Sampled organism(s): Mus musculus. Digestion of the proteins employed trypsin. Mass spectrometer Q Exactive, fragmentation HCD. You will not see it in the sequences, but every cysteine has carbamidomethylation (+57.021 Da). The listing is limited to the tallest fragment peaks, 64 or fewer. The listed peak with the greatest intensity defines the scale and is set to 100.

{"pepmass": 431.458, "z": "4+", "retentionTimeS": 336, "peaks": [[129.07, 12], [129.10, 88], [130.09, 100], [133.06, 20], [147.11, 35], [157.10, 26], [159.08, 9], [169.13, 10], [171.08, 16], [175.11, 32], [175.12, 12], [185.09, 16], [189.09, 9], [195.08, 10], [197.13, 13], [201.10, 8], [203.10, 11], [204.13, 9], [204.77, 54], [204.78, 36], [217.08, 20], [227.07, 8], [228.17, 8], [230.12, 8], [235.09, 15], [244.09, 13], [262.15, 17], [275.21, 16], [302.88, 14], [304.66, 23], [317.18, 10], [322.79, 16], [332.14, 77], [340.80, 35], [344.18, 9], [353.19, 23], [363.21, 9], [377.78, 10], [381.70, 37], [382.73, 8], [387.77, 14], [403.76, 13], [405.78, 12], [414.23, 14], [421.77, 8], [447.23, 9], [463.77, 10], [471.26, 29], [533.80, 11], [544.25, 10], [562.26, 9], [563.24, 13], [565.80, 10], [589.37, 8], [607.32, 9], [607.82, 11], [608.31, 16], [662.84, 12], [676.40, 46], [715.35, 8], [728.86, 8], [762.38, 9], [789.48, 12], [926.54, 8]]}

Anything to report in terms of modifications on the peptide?
Yes. The peptide carries the following: oxidation on M5 and oxidation on M7.

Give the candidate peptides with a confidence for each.
1. TTDQM[Oxidation]GM[Oxidation]HISSQVKK, 99%

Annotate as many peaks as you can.
129.10 y1-H2O | 130.09 y1-NH3 | 147.11 y1 | 175.11 a2 | 185.09 b2-H2O | 197.13 y5+++ | 203.10 b2 | 275.21 y2 | 463.77 y8++ | 533.80 y10-CH4SO++ | 565.80 y10++ | 589.37 y5 | 676.40 y6 | 789.48 y7 | 926.54 y8